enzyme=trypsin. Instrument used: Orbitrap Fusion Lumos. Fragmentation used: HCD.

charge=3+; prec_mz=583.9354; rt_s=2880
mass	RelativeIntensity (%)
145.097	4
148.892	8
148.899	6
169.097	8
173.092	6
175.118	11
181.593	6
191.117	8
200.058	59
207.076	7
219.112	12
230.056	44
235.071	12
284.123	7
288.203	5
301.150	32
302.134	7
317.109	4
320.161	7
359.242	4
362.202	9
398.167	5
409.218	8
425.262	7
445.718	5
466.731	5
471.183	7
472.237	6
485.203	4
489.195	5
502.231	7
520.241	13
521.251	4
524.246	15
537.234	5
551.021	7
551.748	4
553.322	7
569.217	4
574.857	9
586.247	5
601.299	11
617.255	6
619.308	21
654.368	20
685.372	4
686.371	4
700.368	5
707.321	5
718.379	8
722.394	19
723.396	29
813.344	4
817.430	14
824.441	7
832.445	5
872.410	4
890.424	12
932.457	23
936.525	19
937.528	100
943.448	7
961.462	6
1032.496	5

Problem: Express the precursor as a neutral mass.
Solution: Neutral mass: 1748.784 Da; formula: (m/z − 1.00728) × 3.

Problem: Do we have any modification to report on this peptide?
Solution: Yes, namely deamidation on N8.

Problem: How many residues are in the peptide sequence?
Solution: 18 amino acid residues.

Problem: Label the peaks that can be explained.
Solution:
301.150 y3
619.308 b6
520.241 b5
219.112 b2
890.424 b9
601.299 b6-18
718.379 b7
191.117 a2
943.448 b10-18
502.231 b5-18
284.123 y3-17
302.134 internal TAE
320.161 b3
961.462 b10
617.255 y6
398.167 y4-17
700.368 b7-18
1032.496 b11
872.410 b9-18
317.109 internal SDN

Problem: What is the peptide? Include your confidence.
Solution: FATAEVVN[+0.9840]GAATSDNPAN (95%)

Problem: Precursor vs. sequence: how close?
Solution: The error is -0.5 ppm, given a calculated m/z of 583.9357.